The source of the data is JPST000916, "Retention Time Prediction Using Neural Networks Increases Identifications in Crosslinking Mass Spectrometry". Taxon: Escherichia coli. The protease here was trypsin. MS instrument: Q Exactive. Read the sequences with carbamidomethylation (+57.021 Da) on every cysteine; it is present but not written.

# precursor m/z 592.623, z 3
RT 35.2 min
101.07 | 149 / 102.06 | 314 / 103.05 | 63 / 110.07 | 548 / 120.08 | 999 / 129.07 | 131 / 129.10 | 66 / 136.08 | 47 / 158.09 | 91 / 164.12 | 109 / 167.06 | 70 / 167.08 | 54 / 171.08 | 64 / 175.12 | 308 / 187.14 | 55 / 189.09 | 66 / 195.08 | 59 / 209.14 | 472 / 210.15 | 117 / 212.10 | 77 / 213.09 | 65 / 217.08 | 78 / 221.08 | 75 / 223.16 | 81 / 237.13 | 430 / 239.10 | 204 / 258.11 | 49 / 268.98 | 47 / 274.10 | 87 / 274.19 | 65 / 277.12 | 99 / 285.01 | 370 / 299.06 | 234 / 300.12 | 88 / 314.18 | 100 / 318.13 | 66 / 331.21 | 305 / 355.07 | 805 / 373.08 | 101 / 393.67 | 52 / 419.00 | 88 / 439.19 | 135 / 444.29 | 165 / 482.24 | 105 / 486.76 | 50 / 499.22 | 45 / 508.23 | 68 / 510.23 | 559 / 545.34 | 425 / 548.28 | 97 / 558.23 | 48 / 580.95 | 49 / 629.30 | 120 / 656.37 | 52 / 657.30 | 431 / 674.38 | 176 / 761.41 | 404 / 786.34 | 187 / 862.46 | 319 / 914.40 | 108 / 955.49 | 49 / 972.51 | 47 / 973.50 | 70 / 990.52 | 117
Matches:
- HVSDAFEQTSETIGVR - 99%
Mods: none | Protein match: Chromosome partition protein MukF (mukF, Q8XDG2) | Location: 58-73 | Precursor neutral mass: 1774.847 Da | Residues whose order the peaks leave open: H1-V2, S3-D4
Fragment ions: Q immonium 101.07 | E immonium 102.06 | H immonium 110.07 | F immonium 120.08 | y1-NH3 158.09 | int. TS-H2O 171.08 | y1 175.12 | int. TS 189.09 | a2 209.14 | int. SE 217.08 | b2 237.13 | int. EQ 258.11 | int. SDA 274.10 | y2 274.19 | int. FE 277.12 | int. TSE-H2O 300.12 | y3-NH3 314.18 | int. TSE 318.13 | y3 331.21 | b7²⁺ 393.67 | b4 439.19 | y4 444.29 | a5 482.24 | y9-H2O²⁺ 486.76 | b9-H2O²⁺ 499.22 | b9²⁺ 508.23 | b5 510.23 | y5 545.34 | a6 629.30 | y6-H2O 656.37 | b6 657.30 | y6 674.38 | y7 761.41 | b7 786.34 | y8 862.46 | b8 914.40 | y9-H2O 972.51 | y9-NH3 973.50 | y9 990.52